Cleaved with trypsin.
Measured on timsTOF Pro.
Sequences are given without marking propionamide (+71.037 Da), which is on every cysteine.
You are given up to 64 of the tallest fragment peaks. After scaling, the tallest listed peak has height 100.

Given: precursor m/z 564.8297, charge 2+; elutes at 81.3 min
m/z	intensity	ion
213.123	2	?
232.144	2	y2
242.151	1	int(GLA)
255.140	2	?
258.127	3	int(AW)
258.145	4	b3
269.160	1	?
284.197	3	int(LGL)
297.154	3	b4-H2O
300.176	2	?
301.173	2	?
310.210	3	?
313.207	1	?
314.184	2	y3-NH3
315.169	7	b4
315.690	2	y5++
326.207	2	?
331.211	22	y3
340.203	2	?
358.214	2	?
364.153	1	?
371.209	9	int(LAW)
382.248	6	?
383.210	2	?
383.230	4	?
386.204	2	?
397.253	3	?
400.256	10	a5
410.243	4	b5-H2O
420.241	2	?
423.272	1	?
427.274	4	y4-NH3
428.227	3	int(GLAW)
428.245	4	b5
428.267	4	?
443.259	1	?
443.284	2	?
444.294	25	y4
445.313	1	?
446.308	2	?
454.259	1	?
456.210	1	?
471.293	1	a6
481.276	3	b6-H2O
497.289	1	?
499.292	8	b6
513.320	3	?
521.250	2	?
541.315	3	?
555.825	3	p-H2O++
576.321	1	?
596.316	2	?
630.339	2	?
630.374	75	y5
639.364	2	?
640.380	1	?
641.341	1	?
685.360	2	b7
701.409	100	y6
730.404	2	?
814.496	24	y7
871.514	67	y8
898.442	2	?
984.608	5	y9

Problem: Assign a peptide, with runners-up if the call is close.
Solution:
- SGLGLAWIVGR (0.99)

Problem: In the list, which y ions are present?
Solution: y2, y3, y4, y5, y6, y7, y8 and y9.